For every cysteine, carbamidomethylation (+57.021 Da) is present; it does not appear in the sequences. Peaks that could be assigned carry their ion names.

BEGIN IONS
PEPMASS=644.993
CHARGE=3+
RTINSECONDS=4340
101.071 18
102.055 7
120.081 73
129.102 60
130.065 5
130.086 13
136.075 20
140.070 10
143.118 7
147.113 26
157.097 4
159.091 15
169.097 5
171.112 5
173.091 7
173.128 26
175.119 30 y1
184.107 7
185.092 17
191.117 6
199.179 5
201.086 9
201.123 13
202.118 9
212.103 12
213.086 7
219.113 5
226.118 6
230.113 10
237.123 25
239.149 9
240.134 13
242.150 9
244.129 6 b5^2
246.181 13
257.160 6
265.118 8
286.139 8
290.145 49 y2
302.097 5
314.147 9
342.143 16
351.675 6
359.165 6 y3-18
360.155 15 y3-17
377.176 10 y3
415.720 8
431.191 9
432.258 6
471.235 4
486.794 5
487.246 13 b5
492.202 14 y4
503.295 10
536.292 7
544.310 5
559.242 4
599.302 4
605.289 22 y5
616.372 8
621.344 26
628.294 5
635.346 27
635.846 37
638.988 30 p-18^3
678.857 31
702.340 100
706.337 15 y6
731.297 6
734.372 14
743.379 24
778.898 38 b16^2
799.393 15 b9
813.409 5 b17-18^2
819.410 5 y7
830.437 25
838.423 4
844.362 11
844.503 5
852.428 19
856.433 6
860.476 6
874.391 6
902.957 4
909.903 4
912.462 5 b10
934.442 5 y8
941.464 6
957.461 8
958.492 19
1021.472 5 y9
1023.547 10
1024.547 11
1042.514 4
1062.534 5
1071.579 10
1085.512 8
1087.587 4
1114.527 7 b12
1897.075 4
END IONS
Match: KSDGVPTGGLSDLTLDSDR
How sure: 0.90
Other candidates: -
PTMs: none
Elemental formula: C79H133N23O33
Explained intensity: 22%
Neutral mass: 1931.957 Da

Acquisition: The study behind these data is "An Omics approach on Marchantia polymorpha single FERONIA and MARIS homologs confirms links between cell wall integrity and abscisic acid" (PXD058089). The material is from Marchantia polymorpha. Experimental condition: run type: fraction series; material: thallus with rhizoids; pooled conditions: Tak-1, Tak-2, Mpfer-1, Mpmri-1; extract: strong cation exchange fractionation; fraction: SCX fraction 7. Enzyme: trypsin. The instrument in this experiment was Q Exactive Plus; ions were fragmented by HCD.